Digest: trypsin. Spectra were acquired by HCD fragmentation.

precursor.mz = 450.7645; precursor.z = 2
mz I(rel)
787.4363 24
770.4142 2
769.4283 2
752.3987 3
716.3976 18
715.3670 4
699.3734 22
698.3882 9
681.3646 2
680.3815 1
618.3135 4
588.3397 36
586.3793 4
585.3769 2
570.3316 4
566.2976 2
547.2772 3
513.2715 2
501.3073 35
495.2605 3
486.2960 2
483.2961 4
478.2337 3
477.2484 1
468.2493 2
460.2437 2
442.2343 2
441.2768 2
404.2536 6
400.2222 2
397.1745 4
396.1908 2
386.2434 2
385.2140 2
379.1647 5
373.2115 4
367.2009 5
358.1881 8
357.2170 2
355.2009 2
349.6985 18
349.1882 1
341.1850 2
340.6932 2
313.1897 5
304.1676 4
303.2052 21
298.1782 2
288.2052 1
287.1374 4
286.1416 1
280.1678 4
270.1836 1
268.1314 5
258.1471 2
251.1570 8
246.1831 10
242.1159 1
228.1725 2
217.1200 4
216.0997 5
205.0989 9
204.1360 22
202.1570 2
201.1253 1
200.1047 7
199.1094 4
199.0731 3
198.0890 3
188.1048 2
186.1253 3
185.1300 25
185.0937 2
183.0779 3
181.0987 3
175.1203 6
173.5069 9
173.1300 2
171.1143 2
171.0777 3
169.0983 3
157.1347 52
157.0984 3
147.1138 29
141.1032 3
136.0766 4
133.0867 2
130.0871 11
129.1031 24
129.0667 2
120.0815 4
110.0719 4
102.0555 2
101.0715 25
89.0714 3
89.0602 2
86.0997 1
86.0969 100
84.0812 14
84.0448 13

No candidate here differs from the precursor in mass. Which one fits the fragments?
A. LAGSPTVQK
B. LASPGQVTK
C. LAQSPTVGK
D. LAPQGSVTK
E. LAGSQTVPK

Final answer: C, LAQSPTVGK. A count of matched b and y ions gives 4 for A, 4 for B, 12 for C, 4 for D and 4 for E.

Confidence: high
Peak annotations:
imm Q-17: 84.0448
imm K-17: 84.0812
imm L/I: 86.0969
imm Q: 101.0715
y1-18: 129.1031
y1-17: 130.0871
y1: 147.1138
internal VG: 157.0984
a2: 157.1347
internal PT-28: 171.1143
internal TV-28: 173.1300
internal PT-18: 181.0987
internal SP: 185.0937
b2: 185.1300
y2-18: 186.1253
internal QS-28: 188.1048
internal QS-18: 198.0890
internal PT: 199.1094
internal AQ: 200.1047
internal TV: 201.1253
y2: 204.1360
internal QS: 216.0997
y5^2: 251.1570
internal TVG: 258.1471
internal SPT-18: 268.1314
internal PTV-18: 280.1678
internal SPT: 286.1416
internal AQS: 287.1374
internal PTV: 298.1782
y3: 303.2052
b3: 313.1897
y7-18^2: 349.6985
internal PTVG: 355.2009
y8-18^2: 385.2140
y4-18: 386.2434
b4: 400.2222
y4: 404.2536
y5-18: 483.2961
y5: 501.3073
y6-18: 570.3316
y6: 588.3397
y7-18: 698.3882
y7-17: 699.3734
y7: 716.3976
y8-18: 769.4283
y8-17: 770.4142
y8: 787.4363